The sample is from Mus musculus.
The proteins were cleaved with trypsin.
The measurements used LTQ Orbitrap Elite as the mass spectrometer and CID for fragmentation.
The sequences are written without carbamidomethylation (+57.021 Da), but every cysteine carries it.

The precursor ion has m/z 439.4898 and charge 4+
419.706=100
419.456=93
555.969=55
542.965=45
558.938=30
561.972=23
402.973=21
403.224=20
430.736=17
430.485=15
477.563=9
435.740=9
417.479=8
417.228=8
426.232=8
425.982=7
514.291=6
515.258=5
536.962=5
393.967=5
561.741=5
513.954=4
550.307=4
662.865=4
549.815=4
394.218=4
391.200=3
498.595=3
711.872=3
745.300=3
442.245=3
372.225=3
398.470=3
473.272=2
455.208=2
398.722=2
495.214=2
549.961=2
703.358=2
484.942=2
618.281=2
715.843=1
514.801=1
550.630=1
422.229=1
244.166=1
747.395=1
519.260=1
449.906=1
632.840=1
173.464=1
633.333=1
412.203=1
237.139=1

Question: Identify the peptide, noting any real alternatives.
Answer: AGSSKPEASRPLTTGAPK
Estimated confidence: confident, 99%

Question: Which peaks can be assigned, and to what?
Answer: y5^2+ at 237.139, y2 at 244.166, y4 at 372.225, y13^3+ at 442.245, y5 at 473.272, y14^3+ at 484.942, y15^3+ at 513.954, y15^3+ isotope at 514.291, y16^3+ at 542.965, y11^2+ at 549.815, y17^3+ at 561.972, b13-18^2+ at 632.840, b13-17^2+ at 633.333, y13^2+ at 662.865, b15-18^2+ at 711.872, b16-18^2+ at 747.395

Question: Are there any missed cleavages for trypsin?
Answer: The peptide contains none.

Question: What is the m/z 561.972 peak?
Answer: Peak m/z 561.972 -> y17^3+: the last 17 residues (GSSKPEASRPLTTGAPK), charge 3+.